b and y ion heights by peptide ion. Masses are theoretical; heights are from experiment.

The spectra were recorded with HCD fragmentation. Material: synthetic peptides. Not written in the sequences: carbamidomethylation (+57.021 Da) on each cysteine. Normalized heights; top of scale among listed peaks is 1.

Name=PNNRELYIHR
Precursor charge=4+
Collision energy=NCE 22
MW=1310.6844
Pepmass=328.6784
| m/z | Intensität | Zuordnung |
| ---: | ---: | ---: |
| 312.178 | 1.000 | y2 |
| 405.551 | 0.762 | y9^3 |
| 425.262 | 0.524 | y3 |
| 362.690 | 0.381 | b6^2 |
| 588.325 | 0.286 | y4 |
| 175.119 | 0.238 | y1 |
| 367.537 | 0.190 | y8^3 |
| 724.374 | 0.190 | b6 |
| 156.593 | 0.143 | y2^2 |
| 306.148 | 0.143 | b5^2 |
| 444.222 | 0.143 | b7^2 |
| 550.802 | 0.143 | y8^2 |
| 213.135 | 0.095 | y3^2 |
| 294.666 | 0.095 | y4^2 |
| 611.290 | 0.048 | b5 |
| 887.437 | 0.048 | b7 |

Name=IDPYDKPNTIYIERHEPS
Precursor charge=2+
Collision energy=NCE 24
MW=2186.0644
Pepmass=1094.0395
| m/z | Intensität | Zuordnung |
| ---: | ---: | ---: |
| 979.984 | 1.000 | y16^2 |
| 792.412 | 0.200 | y13^2 |
| 992.992 | 0.150 | b16^2 |
| 1455.723 | 0.100 | y12 |

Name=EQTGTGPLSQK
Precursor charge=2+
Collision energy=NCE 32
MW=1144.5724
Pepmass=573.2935
| m/z | Intensität | Zuordnung |
| ---: | ---: | ---: |
| 888.479 | 1.000 | y9 |
| 629.362 | 0.820 | y6 |
| 787.431 | 0.600 | y8 |
| 362.203 | 0.470 | y3 |
| 572.340 | 0.340 | y5 |
| 730.409 | 0.320 | y7 |
| 258.108 | 0.240 | b2 |
| 147.113 | 0.130 | y1 |
| 275.171 | 0.120 | y2 |
| 475.287 | 0.050 | y4 |
| 359.156 | 0.040 | b3 |
| 365.708 | 0.020 | y7^2 |
| 444.743 | 0.020 | y9^2 |
| 286.674 | 0.010 | y5^2 |

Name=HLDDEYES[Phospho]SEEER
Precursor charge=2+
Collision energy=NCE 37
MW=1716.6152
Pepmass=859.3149
| m/z | Intensität | Zuordnung |
| ---: | ---: | ---: |
| 251.150 | 1.000 | b2 |
| 175.119 | 0.450 | y1 |
| 304.162 | 0.380 | y2 |
| 481.204 | 0.260 | b4 |
| 433.204 | 0.180 | y3 |
| 366.177 | 0.150 | b3 |
| 649.279 | 0.150 | y5 |
| 610.247 | 0.110 | b5 |
| 773.310 | 0.070 | b6 |